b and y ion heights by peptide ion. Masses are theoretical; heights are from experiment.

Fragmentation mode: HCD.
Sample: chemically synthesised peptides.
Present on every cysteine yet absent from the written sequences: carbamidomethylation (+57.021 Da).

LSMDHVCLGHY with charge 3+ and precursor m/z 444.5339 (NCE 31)
<peaks>
182.081;11 "y1"
201.123;19 "b2"
292.628;3 "b5++"
319.140;50 "y2"
376.162;52 "y3"
443.205;39 "y7++"
489.246;26 "y4"
500.719;33 "y8++"
566.239;31 "y9++"
584.250;5 "b5"
609.755;100 "y10++"
649.276;69 "y5"
748.345;46 "y6"
843.349;15 "b7"
885.404;18 "y7"
1000.431;26 "y8"
</peaks>

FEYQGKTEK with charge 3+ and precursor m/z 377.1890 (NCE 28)
<peaks>
147.113;38 "y1"
276.155;9 "y2"
277.118;22 "b2"
281.663;4 "y5++"
345.693;16 "y6++"
377.203;41 "y3"
427.224;54 "y7++"
491.746;24 "y8++"
505.298;7 "y4"
562.320;100 "y5"
690.378;32 "y6"
853.441;3 "y7"
</peaks>

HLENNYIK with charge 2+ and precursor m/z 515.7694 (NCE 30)
<peaks>
147.113;73 "y1"
251.150;71 "b2"
260.197;31 "y2"
304.643;15 "b5++"
380.193;10 "b3"
386.175;10 "b6++"
423.260;5 "y3"
494.236;11 "b4"
608.279;100 "b5"
651.346;13 "y5"
771.342;95 "b6"
780.389;81 "y6"
884.426;34 "b7"
893.473;67 "y7"
</peaks>

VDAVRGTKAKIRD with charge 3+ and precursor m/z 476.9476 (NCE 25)
<peaks>
134.045;1 "y1"
215.103;15 "b2"
266.166;4 "y4++"
286.140;2 "b3"
301.685;18 "y5++"
365.732;4 "y6++"
403.230;8 "y3"
414.240;3 "b8++"
444.767;2 "y8++"
449.759;9 "b9++"
513.806;10 "b10++"
522.817;3 "y9++"
531.325;10 "y4"
572.352;7 "y10++"
602.362;17 "y5"
607.870;67 "y11++"
665.383;100 "y12++"
699.378;4 "b7"
730.457;2 "y6"
827.473;5 "b8"
</peaks>